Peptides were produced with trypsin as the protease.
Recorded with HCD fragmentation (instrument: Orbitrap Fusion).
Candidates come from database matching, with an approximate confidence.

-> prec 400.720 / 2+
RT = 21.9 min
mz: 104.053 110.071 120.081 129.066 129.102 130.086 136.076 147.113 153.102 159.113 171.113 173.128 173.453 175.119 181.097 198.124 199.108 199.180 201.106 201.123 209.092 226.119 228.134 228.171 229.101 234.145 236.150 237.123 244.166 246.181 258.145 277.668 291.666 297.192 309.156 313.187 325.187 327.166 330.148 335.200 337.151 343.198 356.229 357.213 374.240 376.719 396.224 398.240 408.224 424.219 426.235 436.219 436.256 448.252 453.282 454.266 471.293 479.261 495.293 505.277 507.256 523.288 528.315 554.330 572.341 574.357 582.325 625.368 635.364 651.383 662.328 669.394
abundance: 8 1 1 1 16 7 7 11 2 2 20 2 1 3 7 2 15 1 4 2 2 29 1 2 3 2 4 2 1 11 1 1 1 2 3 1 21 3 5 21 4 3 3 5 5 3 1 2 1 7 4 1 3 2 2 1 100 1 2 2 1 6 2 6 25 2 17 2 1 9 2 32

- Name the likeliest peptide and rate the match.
  MPTPQVK (almost certain)

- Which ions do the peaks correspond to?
  147.113 -> y_1, 246.181 -> y_2, 374.240 -> y_3, 471.293 -> y_4, 236.150 -> y_4^2, 572.341 -> y_5, 669.394 -> y_6, 335.200 -> y_6^2, 229.101 -> b_2, 330.148 -> b_3, 129.102 -> y_1-H2O, 130.086 -> y_1-NH3, 228.171 -> y_2-H2O, 356.229 -> y_3-H2O, 357.213 -> y_3-NH3, 453.282 -> y_4-H2O, 454.266 -> y_4-NH3, 554.330 -> y_5-H2O, 277.668 -> y_5-H2O^2, 651.383 -> y_6-H2O, 201.106 -> a_2, 171.113 -> int. PT-CO, 181.097 -> int. PT-H2O, 198.124 -> int. PQ-CO, 199.108 -> int. PT, 226.119 -> int. PQ, 228.134 -> int. QV, 309.156 -> int. TPQ-H2O, 325.187 -> int. PQV, 327.166 -> int. TPQ, 424.219 -> int. PTPQ, 426.235 -> int. TPQV, 523.288 -> int. PTPQV, 104.053 -> immonium M

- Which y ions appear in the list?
  y1, y2, y3, y4, y5 and y6.